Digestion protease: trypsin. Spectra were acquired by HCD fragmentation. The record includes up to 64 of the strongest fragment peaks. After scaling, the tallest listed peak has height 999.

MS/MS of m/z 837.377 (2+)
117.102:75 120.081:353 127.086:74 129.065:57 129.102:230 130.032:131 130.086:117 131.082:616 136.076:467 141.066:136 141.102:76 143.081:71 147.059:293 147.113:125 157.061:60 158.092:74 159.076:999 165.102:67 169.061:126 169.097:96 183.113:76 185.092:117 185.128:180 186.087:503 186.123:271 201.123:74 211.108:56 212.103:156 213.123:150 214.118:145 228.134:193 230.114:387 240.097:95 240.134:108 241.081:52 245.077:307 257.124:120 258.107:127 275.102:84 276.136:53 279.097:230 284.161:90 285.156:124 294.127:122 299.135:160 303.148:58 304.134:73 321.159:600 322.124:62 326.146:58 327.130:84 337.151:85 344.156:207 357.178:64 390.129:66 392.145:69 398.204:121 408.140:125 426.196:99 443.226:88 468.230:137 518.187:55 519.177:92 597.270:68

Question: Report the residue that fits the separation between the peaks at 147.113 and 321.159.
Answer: A difference of 174.046 is observed; it matches cysteine (C) with propionamide, residue mass 174.046.

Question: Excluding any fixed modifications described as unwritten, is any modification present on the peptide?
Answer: Yes. What should be reported: propionamide on C13.

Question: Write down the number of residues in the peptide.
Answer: A total of 14 residues.

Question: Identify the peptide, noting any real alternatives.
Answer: SAANVVQEYDEFC[Propionamide]K
Assignment confidence: 0.90

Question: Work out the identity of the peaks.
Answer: 120.081 [F immonium]; 129.102 [y1-H2O+]; 130.086 [y1-NH3+]; 131.082 [a2+]; 136.076 [Y immonium]; 141.066 [b2-H2O+]; 143.081 [int AA]; 147.113 [y1+]; 158.092 [int AN-CO]; 159.076 [b2+]; 186.087 [int AN]; 186.123 [int NV-CO]; 212.103 [b3-H2O+]; 214.118 [int NV]; 228.134 [int VQ]; 230.114 [b3+]; 240.097 [int QE-H2O]; 245.077 [int DE]; 257.124 [int AAN]; 258.107 [int QE]; 279.097 [int YD]; 285.156 [int ANV]; 294.127 [int FC[Propionamide]-CO]; 303.148 [y2-H2O+]; 304.134 [y2-NH3+]; 321.159 [y2+]; 322.124 [int FC[Propionamide]]; 326.146 [b4-H2O+]; 327.130 [b4-NH3+]; 344.156 [b4+]; 357.178 [int VQE]; 390.129 [int EYD-H2O]; 392.145 [int DEF]; 408.140 [int EYD]; 426.196 [b5-NH3+]; 443.226 [b5+]; 468.230 [y3+]; 597.270 [y4+]

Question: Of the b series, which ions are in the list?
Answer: b2, b3, b4 and b5.

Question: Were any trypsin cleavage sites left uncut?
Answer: None.